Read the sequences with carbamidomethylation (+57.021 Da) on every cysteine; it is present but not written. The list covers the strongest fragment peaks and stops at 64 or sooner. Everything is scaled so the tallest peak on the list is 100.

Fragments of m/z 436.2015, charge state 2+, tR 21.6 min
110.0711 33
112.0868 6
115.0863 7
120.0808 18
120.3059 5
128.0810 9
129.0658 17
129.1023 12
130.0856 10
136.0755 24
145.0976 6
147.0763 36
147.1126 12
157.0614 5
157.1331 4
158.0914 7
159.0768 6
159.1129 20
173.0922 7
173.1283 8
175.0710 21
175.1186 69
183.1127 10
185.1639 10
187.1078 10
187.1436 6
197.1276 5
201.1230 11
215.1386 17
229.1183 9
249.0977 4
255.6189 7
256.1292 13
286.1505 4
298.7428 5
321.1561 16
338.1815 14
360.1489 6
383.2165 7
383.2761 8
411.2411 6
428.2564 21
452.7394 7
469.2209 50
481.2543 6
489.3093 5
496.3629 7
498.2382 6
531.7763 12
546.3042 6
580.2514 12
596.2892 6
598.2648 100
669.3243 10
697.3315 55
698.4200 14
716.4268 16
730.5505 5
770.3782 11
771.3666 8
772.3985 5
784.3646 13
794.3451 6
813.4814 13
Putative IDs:
* SSVEMYR [firm, 99%]
Calculated mass: 870.3906 Da | Share of listed intensity explained: 54% | Cleavages seen: 6 of 6 | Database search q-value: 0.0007 | Observed mass: 870.388 Da | Stretches of unproven order: none
Interpreted peaks:
175.1186,y1
338.1815,y2
469.2209,y3
598.2648,y4
697.3315,y5
784.3646,y6
175.0710,b2
158.0914,y1-NH3
321.1561,y2-NH3
580.2514,y4-H2O
157.0614,b2-H2O
256.1292,b3-H2O
147.0763,a2
159.1129,int SV-CO
187.1078,int SV
201.1230,int VE-CO
229.1183,int VE
112.0868,imm R-NH3
136.0755,imm Y

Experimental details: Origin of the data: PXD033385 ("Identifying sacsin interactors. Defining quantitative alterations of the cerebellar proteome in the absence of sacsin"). The study's record names Homo sapiens and Mus musculus. The study asks what sacsin, the protein lost in the neurodegenerative ataxia ARSACS, does in neurons. Endogenous sacsin was immunoprecipitated from SH-SY5Y cells differentiated into neurons, with SACS knockout cells as the negative control, to find its interactors. Label-free proteomics compared cerebella of 5-month-old Sacs knockout and wild-type mice (3 each, each injected twice). Sample conditions: strain: C57BL/6; material: cerebellum; genotype: Sacs knockout; extract: whole tissue lysate (8 M urea); method: Orbitrap Exploris 480. The proteins were cleaved with trypsin. Fragmentation method: HCD.